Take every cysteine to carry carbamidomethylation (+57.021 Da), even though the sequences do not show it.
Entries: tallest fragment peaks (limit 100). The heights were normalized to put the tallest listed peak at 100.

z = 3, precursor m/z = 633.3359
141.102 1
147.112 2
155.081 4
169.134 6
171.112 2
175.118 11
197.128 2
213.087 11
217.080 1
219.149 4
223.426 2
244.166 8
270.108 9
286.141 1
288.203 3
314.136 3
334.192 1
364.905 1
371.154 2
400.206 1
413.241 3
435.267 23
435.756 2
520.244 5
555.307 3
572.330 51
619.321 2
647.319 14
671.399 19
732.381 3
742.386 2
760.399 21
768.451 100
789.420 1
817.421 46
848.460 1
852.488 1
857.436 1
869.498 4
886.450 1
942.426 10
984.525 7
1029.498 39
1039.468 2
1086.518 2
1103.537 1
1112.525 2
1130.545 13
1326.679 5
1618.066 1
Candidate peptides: {"FVRDELGPDTPVHFLR": "very strong"}
Modifications: none | Molecular formula: C87H132N24O24 | Intensity explained: 89% | Cleavages seen: 11 of 15 | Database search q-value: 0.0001 | Source protein: Radical SAM domain protein (NVIE_027250, A0A060HU99) | Position in protein: 242-257 | Measured neutral mass: 1896.986 Da | Residues the ladder does not order: F1-E5
Explained peaks: 155.081 is int. GP, 169.134 is int. PV-CO, 171.112 is int. LG, 175.118 is y1, 197.128 is int. PV, 213.087 is int. PD, 217.080 is int. DT, 219.149 is a2, 270.108 is int. GPD, 288.203 is y2, 314.136 is int. PDT, 371.154 is int. GPDT, 400.206 is b7-H2O 2+, 435.267 is y3, 555.307 is y4-NH3, 572.330 is y4, 619.321 is a5, 647.319 is b5, 671.399 is y5, 742.386 is b6-H2O, 760.399 is b6, 768.451 is y6, 789.420 is a7, 817.421 is b7, 869.498 is y7, 984.525 is y8, 1029.498 is b9, 1130.545 is b10, 1326.679 is b12

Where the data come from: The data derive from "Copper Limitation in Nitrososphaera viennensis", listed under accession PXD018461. organism=Nitrososphaera viennensis EN76. Conditions of this sample: strain: EN76; material: cells; treatment: copper limitation (TETA chelator); time: 13 days; extract: TRIzol protein extract. Proteolytic enzyme: trypsin. Data acquired on Q Exactive Plus. Fragment m/z values are singly charged equivalents where a charge could be assigned, and as recorded otherwise.